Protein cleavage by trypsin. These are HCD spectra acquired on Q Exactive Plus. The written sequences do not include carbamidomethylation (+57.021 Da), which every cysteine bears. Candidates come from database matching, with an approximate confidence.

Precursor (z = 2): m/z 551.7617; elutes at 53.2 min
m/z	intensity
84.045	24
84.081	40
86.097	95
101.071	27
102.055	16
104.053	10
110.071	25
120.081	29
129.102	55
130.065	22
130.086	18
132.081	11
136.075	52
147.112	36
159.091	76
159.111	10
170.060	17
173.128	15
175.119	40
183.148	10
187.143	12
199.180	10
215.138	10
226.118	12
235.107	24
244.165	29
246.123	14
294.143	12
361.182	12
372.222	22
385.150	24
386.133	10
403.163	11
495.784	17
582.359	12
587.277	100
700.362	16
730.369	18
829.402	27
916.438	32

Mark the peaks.
84.045 is immonium E-H2O | 86.097 is immonium L/I | 102.055 is immonium E | 159.091 is immonium W | 175.119 is y1+ | 246.123 is a2+ | 294.143 is y5++ | 361.182 is y3+ | 385.150 is b3-H2O+ | 403.163 is b3+ | 587.277 is y5+ | 700.362 is y6+ | 829.402 is y7+ | 916.438 is y8+

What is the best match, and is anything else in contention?
WSEIPEADR [0.99]

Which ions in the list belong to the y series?
y1, y3, y5, y6, y7 and y8.

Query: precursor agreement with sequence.
Computed m/z 551.7618, giving -0.2 ppm error.

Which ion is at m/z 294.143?
m/z 294.143 represents y5++, namely the last 5 residues (PEADR), charge 2+.